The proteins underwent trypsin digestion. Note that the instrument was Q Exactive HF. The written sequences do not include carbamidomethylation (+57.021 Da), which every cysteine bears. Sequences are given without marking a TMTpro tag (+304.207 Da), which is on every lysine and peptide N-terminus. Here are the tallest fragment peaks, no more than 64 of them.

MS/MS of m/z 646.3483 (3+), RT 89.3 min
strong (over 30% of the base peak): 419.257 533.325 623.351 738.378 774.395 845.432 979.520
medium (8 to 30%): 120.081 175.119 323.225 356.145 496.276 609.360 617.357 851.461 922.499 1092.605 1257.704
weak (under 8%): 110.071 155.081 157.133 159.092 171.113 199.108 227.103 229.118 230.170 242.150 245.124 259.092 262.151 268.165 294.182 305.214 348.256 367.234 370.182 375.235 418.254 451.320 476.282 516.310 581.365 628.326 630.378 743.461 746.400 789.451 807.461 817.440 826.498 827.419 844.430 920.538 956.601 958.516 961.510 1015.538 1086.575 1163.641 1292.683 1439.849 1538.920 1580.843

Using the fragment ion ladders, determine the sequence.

The precursor at m/z 646.3483, charge 3+, has a neutral mass of 1936.023 Da.

From the C-terminus, the y series, with water plus one proton (19.018) as its origin:
y1 175.119: +156.101 = R
y2 262.151: +87.032 = S
y3 375.235: +113.084 = L/I
y4 476.282: +101.047 = T
y5 623.351: +147.069 = F
y6 738.378: +115.027 = D
y7 851.461: +113.083 = L/I
y8 922.499: +71.038 = A
y9 979.520: +57.021 = G
y10 1092.605: +113.085 = L/I
y11 1163.641: +71.036 = A
y12 1292.683: +129.042 = E
The last y ion falls 644.35 short of MH+, which corresponds to a stretch that the mass alone does not identify

b ladder, starting at 1.007 for a proton, read from the N-terminus:
b1 419.257: +418.250 = N with the terminal +304.21
b2 516.310: +97.053 = P
b4 774.395: +258.085 = a gap consistent with E + E
b5 845.432: +71.037 = A
b6 958.516: +113.084 = L/I
b7 1015.538: +57.022 = G
b8 1086.575: +71.037 = A

From b 516.310, y 1292.683 and the neutral mass: 129.04 = E

matched_peptide = NPEEAIGALDFTLSR; calculated_mass = 1936.023 Da. The ladders do not distinguish L from I.

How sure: 99%
Peak assignments: y1 at 175.119; y2 at 262.151; y3 at 375.235; y4 at 476.282; y5 at 623.351; y6 at 738.378; y7 at 851.461; y8 at 922.499; y9 at 979.520; y10 at 1092.605; y11 at 1163.641; y12 at 1292.683; b1 at 419.257; b2 at 516.310; b4 at 774.395; b5 at 845.432; b6 at 958.516; b7 at 1015.538; b8 at 1086.575; y2-NH3 at 245.124; y9-H2O at 961.510; b3-NH3 at 628.326; b5-H2O at 827.419; a3 at 617.357; a4 at 746.400; a5 at 817.440; IG internal at 171.113; PE-CO internal at 199.108; PE internal at 227.103; LD internal at 229.118; AIG internal at 242.150; EE internal at 259.092; PEE internal at 356.145; imm(F) at 120.081; intact tag at 305.214